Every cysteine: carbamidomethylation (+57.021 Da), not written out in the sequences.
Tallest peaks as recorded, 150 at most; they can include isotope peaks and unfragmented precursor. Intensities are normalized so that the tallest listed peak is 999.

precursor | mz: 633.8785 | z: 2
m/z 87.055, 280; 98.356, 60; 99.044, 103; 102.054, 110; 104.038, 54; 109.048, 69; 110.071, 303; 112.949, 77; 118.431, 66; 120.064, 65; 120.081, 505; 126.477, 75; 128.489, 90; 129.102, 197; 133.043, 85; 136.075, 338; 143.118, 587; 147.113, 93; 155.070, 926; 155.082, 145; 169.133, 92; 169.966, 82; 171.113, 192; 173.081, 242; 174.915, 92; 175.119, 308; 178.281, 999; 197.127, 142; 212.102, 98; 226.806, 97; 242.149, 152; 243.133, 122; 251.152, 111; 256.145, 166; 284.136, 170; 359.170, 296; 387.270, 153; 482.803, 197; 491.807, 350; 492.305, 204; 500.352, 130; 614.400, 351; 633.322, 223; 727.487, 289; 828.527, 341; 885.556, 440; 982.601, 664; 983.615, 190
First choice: GLNPGTLNILVR
Estimated probability: 99%
Mods: none; Monoisotopic mass: 1265.7456 Da; Error: -2.5 ppm; Backbone bonds with an ion: 9 of 11; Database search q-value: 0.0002; From protein: Receptor-type tyrosine-protein phosphatase kappa (PTPRK, Q15262); Observed mass: 1265.742 Da; Order not shown by the fragments: G1-L2, L10-V11
Ions assigned:
87.06: immonium N
143.12: a2
171.11: b2
175.12: y1
387.27: y3
482.80: y9-H2O 2+
491.81: y9 2+
492.31: y9 2+ iso1
500.35: y4
614.40: y5
727.49: y6
828.53: y7
885.56: y8
982.60: y9

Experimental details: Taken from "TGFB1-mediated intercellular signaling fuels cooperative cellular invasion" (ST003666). Species of origin: Homo sapiens. Experimental condition: material: conditioned medium; strain: follower subpopulation. Proteins were cut into peptides with trypsin. Recorded with HCD fragmentation (instrument: Thermo Orbitrap Fusion Lumos Tribrid).